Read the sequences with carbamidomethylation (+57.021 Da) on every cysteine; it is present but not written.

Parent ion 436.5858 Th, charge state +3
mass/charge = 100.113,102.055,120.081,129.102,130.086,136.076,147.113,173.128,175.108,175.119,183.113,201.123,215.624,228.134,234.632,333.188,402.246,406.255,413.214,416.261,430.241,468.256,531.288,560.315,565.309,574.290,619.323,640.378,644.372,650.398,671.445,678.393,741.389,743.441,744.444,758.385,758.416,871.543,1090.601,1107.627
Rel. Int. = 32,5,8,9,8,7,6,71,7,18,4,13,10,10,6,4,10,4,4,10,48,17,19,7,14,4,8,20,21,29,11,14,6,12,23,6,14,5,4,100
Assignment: SLPVRDPLPSAR (85%) / something unlisted (15%)
Calculated mass: 1306.7357 Da | Mass error: -0.1 ppm | Bonds covered: 5 of 11 | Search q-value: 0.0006 | Precursor neutral mass: 1306.736 Da | Peptide ends: one end was not made by the enzyme
Annotation:
mz,ion
175.119,y1
333.188,y3
430.241,y4
215.624,y4^2+
640.378,y6
1107.627,y10
201.123,b2
413.214,y4-17
1090.601,y10-17
183.113,b2-18
173.128,a2
468.256,int PVRD
565.309,int PVRDP
678.393,int PVRDPL

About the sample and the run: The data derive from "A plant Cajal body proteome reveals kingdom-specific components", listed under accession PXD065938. The biological source of the sample is Nicotiana benthamiana. Digestion was done with trypsin. Where isotope peaks gave a fragment's charge, it was converted to its singly charged m/z.